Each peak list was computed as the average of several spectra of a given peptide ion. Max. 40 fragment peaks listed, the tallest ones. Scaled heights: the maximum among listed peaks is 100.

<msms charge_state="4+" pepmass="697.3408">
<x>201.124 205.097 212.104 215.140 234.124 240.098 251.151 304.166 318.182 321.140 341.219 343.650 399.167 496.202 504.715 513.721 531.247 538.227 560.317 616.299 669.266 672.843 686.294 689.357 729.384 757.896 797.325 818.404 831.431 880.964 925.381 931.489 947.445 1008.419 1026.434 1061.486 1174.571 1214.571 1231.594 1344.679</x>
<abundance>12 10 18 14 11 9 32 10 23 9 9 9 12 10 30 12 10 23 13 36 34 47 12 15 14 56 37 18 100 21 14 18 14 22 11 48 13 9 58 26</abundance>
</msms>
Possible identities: {"IHN(+0.98)GDMQQTVFGILGINEEEQREK": "99%"}
Chemical formula: C118H188N34O42S | Intensity explained: 92% | Protein: Aspartate--tRNA ligase (aspS, P21889) | Stretches of unproven order: I1-H2, N3-G4, Q21-K24
What each peak is: 560.32 [y4+]; 689.36 [y5+]; 818.40 [y6+]; 947.45 [y7+]; 1061.49 [y8+]; 531.25 [y8++]; 1174.57 [y9+]; 1231.59 [y10+]; 616.30 [y10++]; 1344.68 [y11+]; 672.84 [y11++]; 729.38 [y12++]; 757.90 [y13++]; 831.43 [y14++]; 880.96 [y15++]; 931.49 [y16++]; 251.15 [b2+]; 212.10 [b4++]; 538.23 [b5+]; 669.27 [b6+]; 797.33 [b7+]; 399.17 [b7++]; 925.38 [b8+]; 1026.43 [b9+]; 513.72 [b9++]; 1214.57 [y10-NH3+]; 1008.42 [b9-H2O+]; 504.72 [b9-H2O++]; 201.12 [TV internal]; 205.10 [FG internal]; 304.17 [VFG internal]; 318.18 [FGI internal]; 341.22 [GILG internal]

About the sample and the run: In terms of species, the sample is from Escherichia coli. Note that fragmentation was by HCD.